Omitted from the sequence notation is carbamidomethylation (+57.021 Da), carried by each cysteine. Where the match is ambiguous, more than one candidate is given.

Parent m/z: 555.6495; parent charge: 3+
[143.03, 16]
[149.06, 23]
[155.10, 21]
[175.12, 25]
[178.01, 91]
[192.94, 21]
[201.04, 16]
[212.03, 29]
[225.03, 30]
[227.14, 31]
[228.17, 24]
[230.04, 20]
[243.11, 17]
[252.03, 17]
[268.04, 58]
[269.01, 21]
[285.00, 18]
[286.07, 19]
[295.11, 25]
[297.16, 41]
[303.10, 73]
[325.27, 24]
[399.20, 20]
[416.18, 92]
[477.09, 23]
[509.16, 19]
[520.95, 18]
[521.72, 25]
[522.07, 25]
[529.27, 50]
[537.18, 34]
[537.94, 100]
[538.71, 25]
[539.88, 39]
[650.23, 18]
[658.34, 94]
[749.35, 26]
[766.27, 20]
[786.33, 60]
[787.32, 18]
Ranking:
  GPGILVDNIQELIGAR 0.99
Modified residues: none | Theoretical neutral mass: 1663.9257 Da | Precursor error: +0.6 ppm | Stretches of unproven order: G1-P2, I4-V6, D7-N8, G14-A15
Annotated peaks: 175.12: y1; 303.10: y3; 416.18: y4; 529.27: y5; 658.34: y6; 786.33: y7; 155.10: b2; 212.03: b3; 537.18: b6; 766.27: b8; 286.07: y3-NH3; 399.20: y4-NH3; 749.35: b8-NH3; 297.16: a4; 787.32: y7 iso1

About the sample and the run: Enzyme used for proteolysis: trypsin. Fragmentation | HCD. Fragment tolerance: 0.5 m/z.